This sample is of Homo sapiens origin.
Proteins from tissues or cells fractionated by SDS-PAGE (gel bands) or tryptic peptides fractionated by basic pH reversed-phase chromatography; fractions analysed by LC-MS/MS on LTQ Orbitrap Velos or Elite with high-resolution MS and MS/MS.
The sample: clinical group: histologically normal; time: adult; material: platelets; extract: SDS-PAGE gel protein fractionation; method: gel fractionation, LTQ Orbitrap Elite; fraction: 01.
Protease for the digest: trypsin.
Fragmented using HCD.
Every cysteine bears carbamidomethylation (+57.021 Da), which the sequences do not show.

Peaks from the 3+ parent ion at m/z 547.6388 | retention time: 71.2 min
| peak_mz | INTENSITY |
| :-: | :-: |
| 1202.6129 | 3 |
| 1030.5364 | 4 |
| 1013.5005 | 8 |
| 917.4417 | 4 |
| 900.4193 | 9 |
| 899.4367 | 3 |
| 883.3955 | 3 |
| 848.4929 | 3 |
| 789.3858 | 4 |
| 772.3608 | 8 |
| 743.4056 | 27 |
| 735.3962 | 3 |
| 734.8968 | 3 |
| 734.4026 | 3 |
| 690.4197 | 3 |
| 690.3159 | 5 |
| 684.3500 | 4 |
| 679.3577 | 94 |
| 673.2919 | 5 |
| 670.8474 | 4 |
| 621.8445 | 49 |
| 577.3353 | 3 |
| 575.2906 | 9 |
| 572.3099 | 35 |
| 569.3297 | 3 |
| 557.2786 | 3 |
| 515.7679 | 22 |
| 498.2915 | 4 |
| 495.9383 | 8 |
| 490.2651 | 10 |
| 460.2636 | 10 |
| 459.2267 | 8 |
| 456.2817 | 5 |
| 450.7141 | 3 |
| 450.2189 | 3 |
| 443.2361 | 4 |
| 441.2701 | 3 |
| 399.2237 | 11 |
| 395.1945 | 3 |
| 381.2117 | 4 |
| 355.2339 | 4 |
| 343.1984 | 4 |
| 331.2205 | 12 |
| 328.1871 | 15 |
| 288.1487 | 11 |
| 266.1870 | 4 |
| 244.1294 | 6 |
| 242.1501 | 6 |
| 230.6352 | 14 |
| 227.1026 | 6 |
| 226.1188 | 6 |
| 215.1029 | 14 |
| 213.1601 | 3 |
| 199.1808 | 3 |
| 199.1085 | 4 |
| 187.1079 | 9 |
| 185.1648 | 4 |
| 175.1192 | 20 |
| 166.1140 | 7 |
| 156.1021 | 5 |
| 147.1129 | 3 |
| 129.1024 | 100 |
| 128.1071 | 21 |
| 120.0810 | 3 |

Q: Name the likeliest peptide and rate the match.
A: (ac)-LKDVLLQVDDERR
Estimated probability: 99%
Not ruled out: none

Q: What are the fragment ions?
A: {"a1": 128.1071, "b1": 156.1021, "y2^2": 166.1140, "y1": 175.1192, "internal-VL-CO": 185.1648, "internal-DV-CO": 187.1079, "internal-VL": 213.1601, "internal-DV": 215.1029, "y3^2": 230.6352, "internal-LQ": 242.1501, "internal-KD": 244.1294, "b2-H2O": 266.1870, "y4^2": 288.1487, "internal-DVL": 328.1871, "y2": 331.2205, "internal-KDV": 343.1984, "internal-LLQ": 355.2339, "b3-H2O": 381.2117, "y6^2": 395.1945, "b3": 399.2237, "internal-DVLL": 441.2701, "y3-NH3": 443.2361, "y7-H2O^2": 450.2189, "y7-NH3^2": 450.7141, "internal-KDVL": 456.2817, "y7^2": 459.2267, "y3": 460.2636, "y12^3": 495.9383, "b4": 498.2915, "y8^2": 515.7679, "y4-H2O": 557.2786, "y9^2": 572.3099, "y4": 575.2906, "y10^2": 621.8445, "y11-NH3^2": 670.8474, "y5-NH3": 673.2919, "y11^2": 679.3577, "y5": 690.3159, "y12-H2O^2": 734.4026, "y12-NH3^2": 734.8968, "y12-NH3^2 isotope": 735.3962, "y12^2": 743.4056, "y6-NH3": 772.3608, "y6": 789.3858, "y7-H2O": 899.4367, "y7-NH3": 900.4193, "y7": 917.4417, "y8-NH3": 1013.5005, "y8": 1030.5364}